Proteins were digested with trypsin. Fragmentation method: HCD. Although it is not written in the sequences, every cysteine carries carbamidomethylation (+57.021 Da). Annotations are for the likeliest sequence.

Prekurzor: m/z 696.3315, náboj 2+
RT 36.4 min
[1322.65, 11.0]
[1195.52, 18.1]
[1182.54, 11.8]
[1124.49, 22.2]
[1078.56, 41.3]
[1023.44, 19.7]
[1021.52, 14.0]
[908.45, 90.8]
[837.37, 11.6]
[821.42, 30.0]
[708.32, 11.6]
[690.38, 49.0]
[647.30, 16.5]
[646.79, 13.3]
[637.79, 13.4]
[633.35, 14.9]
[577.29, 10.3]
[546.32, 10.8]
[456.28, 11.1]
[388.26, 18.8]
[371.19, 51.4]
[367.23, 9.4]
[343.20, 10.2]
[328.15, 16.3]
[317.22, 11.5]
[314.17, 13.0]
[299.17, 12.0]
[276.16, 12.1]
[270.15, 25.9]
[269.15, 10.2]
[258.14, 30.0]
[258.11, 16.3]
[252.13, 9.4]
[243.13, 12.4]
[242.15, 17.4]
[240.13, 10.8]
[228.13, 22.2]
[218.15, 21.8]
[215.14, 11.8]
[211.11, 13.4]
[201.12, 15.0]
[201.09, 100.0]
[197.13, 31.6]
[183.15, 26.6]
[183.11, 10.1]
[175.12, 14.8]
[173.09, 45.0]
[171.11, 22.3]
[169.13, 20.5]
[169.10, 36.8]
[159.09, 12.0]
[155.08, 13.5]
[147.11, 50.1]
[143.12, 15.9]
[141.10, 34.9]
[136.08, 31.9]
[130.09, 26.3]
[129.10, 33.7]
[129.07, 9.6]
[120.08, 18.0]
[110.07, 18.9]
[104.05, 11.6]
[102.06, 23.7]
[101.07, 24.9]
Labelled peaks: y1 (147.11), y2 (276.16), y5 (577.29), y6 (708.32), y7 (837.37), y8 (1023.44), y9 (1124.49), y10 (1195.52), y11²⁺ (646.79), b2 (197.13), y1-H2O (129.10), y1-NH3 (130.09), y2-H2O (258.14), y11-H2O²⁺ (637.79), a2 (169.13), internal PAT-H2O (252.13), internal PAT (270.15), immonium E (102.06), immonium M (104.05), immonium W (159.09), y11²⁺ isotope (647.30)
ID: VPATWEMTAEEK (high, 99%)
Formula: C61H94N14O21S | Error: +3.3 ppm | Share of listed intensity explained: 30% | Bond coverage: 9 of 11 | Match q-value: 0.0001 | Observed mass: 1390.648 Da | Residues whose order the peaks leave open: T8-E10